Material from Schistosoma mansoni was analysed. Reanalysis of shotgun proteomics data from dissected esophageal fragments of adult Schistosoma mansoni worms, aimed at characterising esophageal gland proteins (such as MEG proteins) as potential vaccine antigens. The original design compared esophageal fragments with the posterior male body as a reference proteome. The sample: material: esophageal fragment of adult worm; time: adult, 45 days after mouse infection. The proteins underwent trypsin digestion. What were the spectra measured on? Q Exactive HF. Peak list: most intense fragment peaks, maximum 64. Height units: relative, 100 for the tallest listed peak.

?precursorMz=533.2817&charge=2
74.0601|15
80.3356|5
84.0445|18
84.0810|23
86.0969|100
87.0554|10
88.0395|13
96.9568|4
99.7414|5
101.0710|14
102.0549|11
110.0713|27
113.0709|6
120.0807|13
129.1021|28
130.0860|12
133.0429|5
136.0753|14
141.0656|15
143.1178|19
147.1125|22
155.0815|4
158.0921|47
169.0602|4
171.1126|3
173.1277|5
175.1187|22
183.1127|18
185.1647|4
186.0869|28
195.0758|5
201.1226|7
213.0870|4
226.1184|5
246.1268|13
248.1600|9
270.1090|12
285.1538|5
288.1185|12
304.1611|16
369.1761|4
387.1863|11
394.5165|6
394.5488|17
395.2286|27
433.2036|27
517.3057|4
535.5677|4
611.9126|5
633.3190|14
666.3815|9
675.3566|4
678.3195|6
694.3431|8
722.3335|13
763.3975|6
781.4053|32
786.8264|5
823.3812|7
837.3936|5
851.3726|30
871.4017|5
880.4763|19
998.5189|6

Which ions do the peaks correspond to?
147.1125 y1, 248.1600 y2, 395.2286 y3, 666.3815 y6, 781.4053 y7, 880.4763 y8, 186.0869 b2, 285.1538 b3, 129.1021 y1-H2O, 130.0860 y1-NH3, 763.3975 y7-H2O, 169.0602 b2-NH3, 87.0554 a1, 158.0921 a2, 270.1090 internal DTA-H2O, 288.1185 internal DTA, 387.1863 internal AVDT, 74.0601 immonium T, 84.0810 immonium K-NH3, 88.0395 immonium D, 120.0807 immonium F

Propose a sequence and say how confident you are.
1. NAVDTAVFTK	confident, 99%

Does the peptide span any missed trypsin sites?
The peptide contains none.